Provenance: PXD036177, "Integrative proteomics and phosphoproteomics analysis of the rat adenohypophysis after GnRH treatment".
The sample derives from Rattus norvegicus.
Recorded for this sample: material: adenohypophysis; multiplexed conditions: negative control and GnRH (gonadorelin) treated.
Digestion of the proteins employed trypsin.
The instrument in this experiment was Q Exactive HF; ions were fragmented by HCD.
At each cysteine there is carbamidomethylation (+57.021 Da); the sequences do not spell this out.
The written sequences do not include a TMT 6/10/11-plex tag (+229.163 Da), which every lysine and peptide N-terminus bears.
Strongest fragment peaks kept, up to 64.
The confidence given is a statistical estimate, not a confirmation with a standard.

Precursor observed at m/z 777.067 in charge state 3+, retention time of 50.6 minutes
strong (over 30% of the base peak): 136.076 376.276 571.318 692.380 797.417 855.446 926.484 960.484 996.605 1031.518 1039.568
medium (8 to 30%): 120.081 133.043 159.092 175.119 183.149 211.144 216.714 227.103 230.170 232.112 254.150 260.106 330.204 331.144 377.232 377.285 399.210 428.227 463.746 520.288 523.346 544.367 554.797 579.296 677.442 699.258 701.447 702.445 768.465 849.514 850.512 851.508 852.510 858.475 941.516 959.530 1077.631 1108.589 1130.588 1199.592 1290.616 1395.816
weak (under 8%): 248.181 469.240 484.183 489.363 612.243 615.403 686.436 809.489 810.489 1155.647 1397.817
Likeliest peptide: FSDIYALCVAYPEPLGER, very strong, 99%
Modifications: only the fixed ones
Chemical formula: C104[13C]4H162N23[15N]O31S
Theoretical neutral mass: 2328.1663 Da
Backbone bonds with an ion: 12 of 17
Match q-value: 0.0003
Precursor neutral mass: 2328.179 Da
Order not fixed by the main ion series: S2-D3, P12-E13, P14-E17
Annotated peaks: 175.119 -> y(1) | 571.318 -> y(5) | 797.417 -> y(7) | 399.210 -> y(7)^2 | 960.484 -> y(8) | 1031.518 -> y(9) | 1130.588 -> y(10) | 1290.616 -> y(11) | 377.232 -> b(1) | 579.296 -> b(3) | 692.380 -> b(4) | 855.446 -> b(5) | 926.484 -> b(6) | 1039.568 -> b(7) | 1199.592 -> b(8) | 183.149 -> int(PL-CO) | 211.144 -> int(PL) | 227.103 -> int(PE) | 232.112 -> int(CV-CO) | 260.106 -> int(CV) | 331.144 -> int(CVA) | 120.081 -> imm. F | 133.043 -> imm. C(cam) | 136.076 -> imm. Y | 230.170 -> cleaved tag